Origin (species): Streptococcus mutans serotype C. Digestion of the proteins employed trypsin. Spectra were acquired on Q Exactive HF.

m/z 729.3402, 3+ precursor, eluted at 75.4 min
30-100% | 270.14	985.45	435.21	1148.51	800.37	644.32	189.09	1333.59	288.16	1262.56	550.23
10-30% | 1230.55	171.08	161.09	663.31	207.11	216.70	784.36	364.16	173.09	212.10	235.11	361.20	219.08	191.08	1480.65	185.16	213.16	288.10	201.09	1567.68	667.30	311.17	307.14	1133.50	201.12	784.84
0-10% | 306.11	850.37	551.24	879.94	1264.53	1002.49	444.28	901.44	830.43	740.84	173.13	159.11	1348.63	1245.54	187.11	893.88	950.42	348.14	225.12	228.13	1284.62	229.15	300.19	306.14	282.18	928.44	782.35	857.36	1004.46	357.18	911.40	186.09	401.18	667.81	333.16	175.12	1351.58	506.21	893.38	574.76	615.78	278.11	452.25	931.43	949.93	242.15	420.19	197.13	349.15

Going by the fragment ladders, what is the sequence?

The 3+ precursor at m/z 729.3402 corresponds to a neutral mass of 2184.999 Da.

Beginning at water plus a proton (19.018), read the y ions from the C-terminus:
y2 307.14: +288.12 = possibly C(+57.02) + K (order not shown)
y3 364.16: +57.02 = G
y4 435.21: +71.05 = A
y5 550.23: +115.02 = D
y6 663.31: +113.08 = L/I
y7 800.37: +137.06 = H
y8 928.44: +128.07 = Q
y9 985.45: +57.01 = G
y10 1148.51: +163.06 = Y
y11 1262.56: +114.05 = N
y12 1333.59: +71.03 = A
y13 1480.65: +147.06 = F
y14 1567.68: +87.03 = S
MH+ exceeds the last y ion by 618.33, corresponding to unidentified residues

b ions: N-terminus first, starting mass one proton (1.007):
b2 189.09: +188.08 = possibly S + T (order not shown)
b3 288.16: +99.07 = V

From b 288.16, y 1567.68 and the neutral mass: 331.17 = unidentified residues

That gives [188.08 Da]V[331.17 Da]SFANYGQHLDAG[288.12 Da]; these steps do not settle the rest. Read L as L or I.

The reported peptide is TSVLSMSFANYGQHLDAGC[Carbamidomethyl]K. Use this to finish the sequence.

TS accounts for the 188.08 gap (calc. 188.080).
LSM accounts for the 331.17 gap (calc. 331.157).
C[Carbamidomethyl]K accounts for the 288.12 gap (calc. 288.126).
Calculated mass 2184.993 Da; observed 2184.999 Da.

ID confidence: 99%
Fragment assignments: 307.14 = y2+, 364.16 = y3+, 435.21 = y4+, 550.23 = y5+, 663.31 = y6+, 800.37 = y7+, 928.44 = y8+, 985.45 = y9+, 1148.51 = y10+, 574.76 = y10++, 1262.56 = y11+, 1333.59 = y12+, 667.30 = y12++, 1480.65 = y13+, 740.84 = y13++, 1567.68 = y14+, 784.36 = y14++, 893.38 = y16++, 949.93 = y17++, 189.09 = b2+, 288.16 = b3+, 782.35 = y7-H2O+, 911.40 = y8-NH3+, 1245.54 = y11-NH3+, 171.08 = b2-H2O+, 270.14 = b3-H2O+, 931.43 = b18-H2O++, 161.09 = a2+, 159.11 = internal-SV-CO, 173.13 = internal-LS-CO, 185.16 = internal-VL-CO, 186.09 = internal-AN, 187.11 = internal-SV, 191.08 = internal-SM-CO, 201.12 = internal-LS, 207.11 = internal-SF-CO, 213.16 = internal-VL, 219.08 = internal-SM, 235.11 = internal-SF, 278.11 = internal-NY, 282.18 = internal-SVL-H2O, 288.10 = internal-SMS-H2O, 300.19 = internal-SVL, 306.11 = internal-SMS, 306.14 = internal-SFA, 333.16 = internal-FAN, 357.18 = internal-LDAG, 420.19 = internal-SFAN, 893.88 = y16++ isotope